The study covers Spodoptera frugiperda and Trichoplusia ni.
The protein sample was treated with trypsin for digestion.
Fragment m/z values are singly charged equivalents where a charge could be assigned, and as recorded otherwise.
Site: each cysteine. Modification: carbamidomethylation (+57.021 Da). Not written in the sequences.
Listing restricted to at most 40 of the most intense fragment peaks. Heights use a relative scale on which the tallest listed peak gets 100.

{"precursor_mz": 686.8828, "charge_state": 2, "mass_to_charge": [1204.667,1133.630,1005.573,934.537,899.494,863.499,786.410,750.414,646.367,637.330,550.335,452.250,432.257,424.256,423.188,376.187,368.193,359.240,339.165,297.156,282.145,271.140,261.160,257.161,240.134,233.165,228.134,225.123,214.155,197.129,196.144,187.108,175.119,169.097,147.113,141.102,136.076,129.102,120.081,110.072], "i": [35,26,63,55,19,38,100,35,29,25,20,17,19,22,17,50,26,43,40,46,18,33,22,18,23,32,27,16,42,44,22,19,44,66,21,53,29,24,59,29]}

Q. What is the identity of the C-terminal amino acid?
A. Arginine (R)

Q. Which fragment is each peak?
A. 175.119 (y1 +R), 359.240 (y3 +AL), 637.330 (y5 +YD), 750.414 (y6 +L), 863.499 (y7 +L), 432.257 (y7²⁺), 934.537 (y8 +A), 1005.573 (y9 +A), 1133.630 (y10 +Q), 1204.667 (y11 +A), 169.097 (b2 +AP), 240.134 (b3 +A), 368.193 (b4 +Q), 899.494 (b9), 141.102 (a2), 271.140 (internal AQA), 297.156 (internal PAQ), 136.076 (imm Y)

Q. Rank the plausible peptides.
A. APAQAALLYDALR (0.99)